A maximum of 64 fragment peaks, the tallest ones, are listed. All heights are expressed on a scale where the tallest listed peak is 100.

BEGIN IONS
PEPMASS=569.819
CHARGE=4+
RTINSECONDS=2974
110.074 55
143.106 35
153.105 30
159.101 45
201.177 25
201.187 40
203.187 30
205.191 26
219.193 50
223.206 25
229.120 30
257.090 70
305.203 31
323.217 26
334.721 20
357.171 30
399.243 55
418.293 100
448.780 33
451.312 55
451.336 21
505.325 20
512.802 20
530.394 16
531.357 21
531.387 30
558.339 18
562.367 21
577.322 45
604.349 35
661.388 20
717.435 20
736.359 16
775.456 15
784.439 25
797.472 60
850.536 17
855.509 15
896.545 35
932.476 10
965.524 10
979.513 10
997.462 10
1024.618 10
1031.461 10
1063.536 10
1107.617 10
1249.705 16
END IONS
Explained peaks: y1 +K(itraq8) (451.31); b1 +(itraq8)-L (418.29); b2 +L (531.39); b3^2 +H (334.72); b4 +E (797.47); b4^2 (399.24); b5 +V (896.55); b5^2 (448.78); b6 +Q (1024.62); b6^2 (512.80); b7^2 +E (577.32); b8-NH3 (1249.71); imm(H) (110.07)
Top candidate: (itraq8)-LLHEVQELTTEVEK(itraq8)
Estimated confidence: 90%
Calculated mass: 2275.2885 Da | Share of listed intensity explained: 39% | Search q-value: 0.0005 | Protein: Dynactin subunit 2 (DCTN2, A0ABI7YXV2) | Taxon: Felis catus | Neutral mass: 2275.247 Da | Residues whose order the peaks leave open: L8-E13

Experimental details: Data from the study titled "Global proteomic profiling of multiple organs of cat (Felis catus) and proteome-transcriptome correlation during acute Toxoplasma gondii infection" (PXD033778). This sample is of Felis catus origin. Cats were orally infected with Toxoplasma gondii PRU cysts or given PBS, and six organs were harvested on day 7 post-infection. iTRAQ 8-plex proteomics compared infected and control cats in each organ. Recorded for this sample: time: 7 days post-infection. Proteins were subjected to digestion with trypsin. Mass spectrometer: TripleTOF 5600.